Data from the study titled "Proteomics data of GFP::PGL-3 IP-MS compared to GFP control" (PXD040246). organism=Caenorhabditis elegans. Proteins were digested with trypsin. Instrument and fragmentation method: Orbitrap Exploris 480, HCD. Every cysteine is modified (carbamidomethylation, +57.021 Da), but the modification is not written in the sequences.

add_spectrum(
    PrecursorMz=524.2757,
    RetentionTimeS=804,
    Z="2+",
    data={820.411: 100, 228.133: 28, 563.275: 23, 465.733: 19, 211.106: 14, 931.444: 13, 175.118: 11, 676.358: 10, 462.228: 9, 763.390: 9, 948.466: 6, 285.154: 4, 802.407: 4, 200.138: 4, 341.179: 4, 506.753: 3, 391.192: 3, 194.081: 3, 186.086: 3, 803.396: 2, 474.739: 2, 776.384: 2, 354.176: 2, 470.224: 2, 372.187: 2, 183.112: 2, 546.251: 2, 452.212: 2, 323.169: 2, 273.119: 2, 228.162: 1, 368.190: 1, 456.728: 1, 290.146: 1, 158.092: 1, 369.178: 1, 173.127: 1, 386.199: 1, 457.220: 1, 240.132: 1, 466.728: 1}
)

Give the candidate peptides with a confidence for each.
VQGSITATDR (confidence 99%)

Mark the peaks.
y1 175.118
y2 290.146
y3 391.192
y4 462.228
y5 563.275
y6 676.358
y7 763.390
y8 820.411
y9 948.466
y9 2+ 474.739
b2 228.133
b3 285.154
b4 372.187
y1-NH3 158.092
y2-NH3 273.119
y5-NH3 546.251
y8-H2O 802.407
y9-NH3 931.444
y9-H2O 2+ 465.733
b2-NH3 211.106
b4-H2O 354.176
a2 200.138
int QG 186.086
int QGSI 386.199